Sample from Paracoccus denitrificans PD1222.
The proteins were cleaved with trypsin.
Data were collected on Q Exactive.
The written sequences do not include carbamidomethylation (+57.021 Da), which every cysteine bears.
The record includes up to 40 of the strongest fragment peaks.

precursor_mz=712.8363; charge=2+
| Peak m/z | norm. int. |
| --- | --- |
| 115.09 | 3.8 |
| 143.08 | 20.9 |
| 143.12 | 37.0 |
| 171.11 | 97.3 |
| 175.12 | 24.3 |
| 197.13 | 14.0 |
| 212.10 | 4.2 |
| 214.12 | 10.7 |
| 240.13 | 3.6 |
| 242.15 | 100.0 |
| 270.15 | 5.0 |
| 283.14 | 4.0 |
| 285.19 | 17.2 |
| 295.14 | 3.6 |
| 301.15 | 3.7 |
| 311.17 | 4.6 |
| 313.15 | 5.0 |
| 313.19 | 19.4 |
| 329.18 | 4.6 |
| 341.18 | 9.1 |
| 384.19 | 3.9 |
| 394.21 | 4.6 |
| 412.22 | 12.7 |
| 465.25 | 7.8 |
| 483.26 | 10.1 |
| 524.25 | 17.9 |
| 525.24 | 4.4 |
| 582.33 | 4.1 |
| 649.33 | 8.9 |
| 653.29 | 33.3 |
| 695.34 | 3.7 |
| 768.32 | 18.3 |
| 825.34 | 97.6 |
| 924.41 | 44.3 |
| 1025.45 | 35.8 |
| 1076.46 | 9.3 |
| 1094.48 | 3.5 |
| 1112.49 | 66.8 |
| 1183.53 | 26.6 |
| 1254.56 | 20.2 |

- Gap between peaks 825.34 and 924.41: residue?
  The gap equals 99.07 and corresponds to valine (V), which has a residue mass of 99.07.

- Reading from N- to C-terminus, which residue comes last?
  Arginine, symbol R.

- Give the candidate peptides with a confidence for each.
  VAAASTVGDEGYER (0.99)

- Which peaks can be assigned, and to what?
  115.09 AA-CO internal, 143.08 AA internal, 143.12 a2, 171.11 b2, 175.12 y1, 214.12 AAA internal, 242.15 b3, 285.19 a4, 301.15 AAAS internal, 313.19 b4, 483.26 b6-H2O, 524.25 y4, 653.29 y5, 768.32 y6, 825.34 y7, 924.41 y8, 1025.45 y9, 1094.48 y10-H2O, 1112.49 y10, 1183.53 y11, 1254.56 y12

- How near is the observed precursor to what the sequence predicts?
  The theoretical value, m/z 712.8362, yields a relative error of +0.1 ppm.

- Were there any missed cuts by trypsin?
  None were missed.

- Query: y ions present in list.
  y1, y4, y5, y6, y7, y8, y9, y10, y11 and y12.